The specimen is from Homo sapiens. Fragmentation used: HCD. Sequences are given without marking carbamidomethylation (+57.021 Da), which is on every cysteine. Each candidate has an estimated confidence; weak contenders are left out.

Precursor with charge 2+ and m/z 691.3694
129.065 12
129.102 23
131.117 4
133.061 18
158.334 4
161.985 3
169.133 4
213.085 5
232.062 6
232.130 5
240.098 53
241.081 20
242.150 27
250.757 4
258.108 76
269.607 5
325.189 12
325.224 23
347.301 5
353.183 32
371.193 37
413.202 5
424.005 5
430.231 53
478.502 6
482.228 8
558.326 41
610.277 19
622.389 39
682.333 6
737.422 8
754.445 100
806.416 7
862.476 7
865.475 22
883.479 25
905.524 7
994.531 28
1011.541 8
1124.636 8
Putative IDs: {"EQIQEPVKPTVN": 0.99}
Mods: none | Share of listed intensity explained: 84% | Taxon: Homo sapiens | Precursor neutral mass: 1380.724 Da
Annotation:
129.065 12 none
129.102 23 none
131.117 4 none
133.061 18 y(1)
158.334 4 none
161.985 3 none
169.133 4 none
213.085 5 none
232.062 6 none
232.130 5 y(2)
240.098 53 b(2)-18
241.081 20 b(2)-17
242.150 27 QI internal
250.757 4 none
258.108 76 b(2)
269.607 5 none
325.189 12 none
325.224 23 PVK internal
347.301 5 none
353.183 32 b(3)-18
371.193 37 b(3)
413.202 5 y(4)-17
424.005 5 none
430.231 53 y(4)
478.502 6 none
482.228 8 b(4)-17
558.326 41 y(5)
610.277 19 b(5)-18
622.389 39 PVKPTV internal
682.333 6 none
737.422 8 y(7)-17
754.445 100 y(7)
806.416 7 none
862.476 7 none
865.475 22 y(8)-18
883.479 25 y(8)
905.524 7 none
994.531 28 y(9)-17
1011.541 8 y(9)
1124.636 8 y(10)